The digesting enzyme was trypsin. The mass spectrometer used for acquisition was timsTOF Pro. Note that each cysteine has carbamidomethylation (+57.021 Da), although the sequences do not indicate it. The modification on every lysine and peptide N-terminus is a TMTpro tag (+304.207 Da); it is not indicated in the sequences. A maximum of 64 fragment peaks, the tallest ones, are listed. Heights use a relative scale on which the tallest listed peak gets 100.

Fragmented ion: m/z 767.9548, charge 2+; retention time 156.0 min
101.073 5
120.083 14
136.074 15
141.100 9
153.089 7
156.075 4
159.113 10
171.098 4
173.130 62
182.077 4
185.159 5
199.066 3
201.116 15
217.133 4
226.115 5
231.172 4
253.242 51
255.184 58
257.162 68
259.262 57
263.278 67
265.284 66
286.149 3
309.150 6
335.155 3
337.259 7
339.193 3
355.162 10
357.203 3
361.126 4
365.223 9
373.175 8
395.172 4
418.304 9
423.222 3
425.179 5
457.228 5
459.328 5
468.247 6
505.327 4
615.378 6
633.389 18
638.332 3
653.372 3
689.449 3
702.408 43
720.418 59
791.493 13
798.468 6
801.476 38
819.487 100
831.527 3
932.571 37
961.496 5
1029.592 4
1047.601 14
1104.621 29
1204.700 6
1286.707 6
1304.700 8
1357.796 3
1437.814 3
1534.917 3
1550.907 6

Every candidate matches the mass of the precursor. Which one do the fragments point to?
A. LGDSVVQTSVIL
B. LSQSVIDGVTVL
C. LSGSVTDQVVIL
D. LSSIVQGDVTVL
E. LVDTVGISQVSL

B, that is, LSQSVIDGVTVL. b and y ions matched in the spectrum: 2 for A, 9 for B, 2 for C, 5 for D and 1 for E.

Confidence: almost certain, 99%
Explained peaks: y2 231.172, b1 418.304, b2 505.327, b3-H2O 615.378, b3 633.389, b4-H2O 702.408, b4 720.418, a5 791.493, b5-H2O 801.476, b5 819.487, b6 932.571, b7-H2O 1029.592, b7 1047.601, b8 1104.621